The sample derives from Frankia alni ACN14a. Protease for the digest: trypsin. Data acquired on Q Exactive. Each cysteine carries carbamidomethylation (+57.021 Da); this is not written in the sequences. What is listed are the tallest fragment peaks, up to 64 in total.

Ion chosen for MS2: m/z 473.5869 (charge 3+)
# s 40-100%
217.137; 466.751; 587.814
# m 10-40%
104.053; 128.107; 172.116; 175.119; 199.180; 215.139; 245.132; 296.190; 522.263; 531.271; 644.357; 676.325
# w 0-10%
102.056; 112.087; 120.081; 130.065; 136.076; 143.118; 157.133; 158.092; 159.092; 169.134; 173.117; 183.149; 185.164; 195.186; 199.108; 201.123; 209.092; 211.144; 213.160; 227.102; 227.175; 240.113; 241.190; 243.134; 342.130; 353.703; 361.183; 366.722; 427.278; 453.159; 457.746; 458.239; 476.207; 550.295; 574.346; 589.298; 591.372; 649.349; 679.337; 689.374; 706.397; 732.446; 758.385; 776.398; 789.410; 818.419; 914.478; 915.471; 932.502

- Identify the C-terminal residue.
  Arginine, written R.

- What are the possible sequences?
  {"MLIEPEDFLRR": "near certain, 99%"}

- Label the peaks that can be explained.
  175.119: y1
591.372: y4
296.190: y4++
706.397: y5
353.703: y5++
932.502: y7
466.751: y7++
531.271: y8++
587.814: y9++
644.357: y10++
245.132: b2
158.092: y1-NH3
427.278: y3-NH3
574.346: y4-NH3
689.374: y5-NH3
818.419: y6-NH3
914.478: y7-H2O
915.471: y7-NH3
457.746: y7-H2O++
458.239: y7-NH3++
522.263: y8-H2O++
217.137: a2
199.108: EP-CO internal
199.180: LI-CO internal
209.092: EP-H2O internal
215.139: IE-CO internal
227.102: EP internal
227.175: LI internal
243.134: IE internal
342.130: PED internal
758.385: PEDFLR internal
102.056: immonium E
104.053: immonium M
112.087: immonium R-NH3
120.081: immonium F

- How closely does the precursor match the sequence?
  Compared with the calculated m/z (473.5869), the error amounts to +0.1 ppm.

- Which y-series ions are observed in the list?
  y1, y4, y5, y7, y8, y9 and y10.